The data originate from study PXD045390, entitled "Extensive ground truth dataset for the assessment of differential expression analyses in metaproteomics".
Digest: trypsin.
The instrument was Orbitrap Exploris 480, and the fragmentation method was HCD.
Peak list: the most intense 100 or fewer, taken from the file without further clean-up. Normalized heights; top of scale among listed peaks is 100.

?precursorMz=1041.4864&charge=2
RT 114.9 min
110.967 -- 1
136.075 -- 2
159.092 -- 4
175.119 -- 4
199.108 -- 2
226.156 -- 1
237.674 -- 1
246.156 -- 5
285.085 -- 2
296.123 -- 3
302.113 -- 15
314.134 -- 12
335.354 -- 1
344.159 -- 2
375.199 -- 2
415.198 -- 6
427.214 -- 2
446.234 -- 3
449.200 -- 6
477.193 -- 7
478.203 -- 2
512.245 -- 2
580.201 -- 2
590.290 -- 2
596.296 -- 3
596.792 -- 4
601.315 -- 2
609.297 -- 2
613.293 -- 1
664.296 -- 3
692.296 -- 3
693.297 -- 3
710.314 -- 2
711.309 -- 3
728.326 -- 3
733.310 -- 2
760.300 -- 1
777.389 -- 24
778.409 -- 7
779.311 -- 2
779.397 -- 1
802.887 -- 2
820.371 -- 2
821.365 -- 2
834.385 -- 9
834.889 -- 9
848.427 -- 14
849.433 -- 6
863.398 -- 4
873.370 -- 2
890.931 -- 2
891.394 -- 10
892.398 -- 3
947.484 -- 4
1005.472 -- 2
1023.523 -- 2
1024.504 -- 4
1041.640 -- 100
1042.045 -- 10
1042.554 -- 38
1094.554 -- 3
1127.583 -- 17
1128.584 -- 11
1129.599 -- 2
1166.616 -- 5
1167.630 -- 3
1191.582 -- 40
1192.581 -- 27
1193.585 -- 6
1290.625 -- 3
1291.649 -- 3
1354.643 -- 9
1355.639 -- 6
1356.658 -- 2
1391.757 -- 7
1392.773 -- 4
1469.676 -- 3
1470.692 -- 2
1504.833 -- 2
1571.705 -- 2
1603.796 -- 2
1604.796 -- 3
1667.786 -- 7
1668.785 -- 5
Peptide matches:
* WDLPTDYPM[+15.9949]VAPAYAEAR - 99%
Mods: oxidation on M9 | Chemical formula: C95H136N22O29S | Theoretical neutral mass: 2080.9564 Da | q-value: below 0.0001 | Order taken from the database: W1-D2, P8-M9, P12-A13
Peaks accounted for: 1191.582 = y11 | 1192.581 = y11+i | 777.389 = y7 | 1127.583 = y11-64 | 302.113 = b2 | 848.427 = y8 | 314.134 = int. PTD | 1128.584 = y11-64+i | 891.394 = b7 | 834.385 = y15(2+) | 834.889 = y15(2+)+i | 1354.643 = y12 | 1667.786 = y15 | 1193.585 = y11+2i | 849.433 = y8+i | 415.198 = b3 | 1355.639 = y12+i | 246.156 = y2 | 1668.785 = y15+i | 175.119 = y1 | 863.398 = a7 | 947.484 = y9 | 596.792 = y11(2+)+i | 159.092 = immonium W | 892.398 = b7+i | 446.234 = y4 | 1469.676 = y13 | 728.326 = b6 | 596.296 = y11(2+) | 296.123 = int. PTD-18 | 1470.692 = y13+i | 710.314 = b6-18 | 609.297 = y5 | 873.370 = b7-18 | 199.108 = int. PT | 375.199 = y3 | 512.245 = b4 | 890.931 = y16(2+) | 136.075 = immonium Y | 613.293 = b5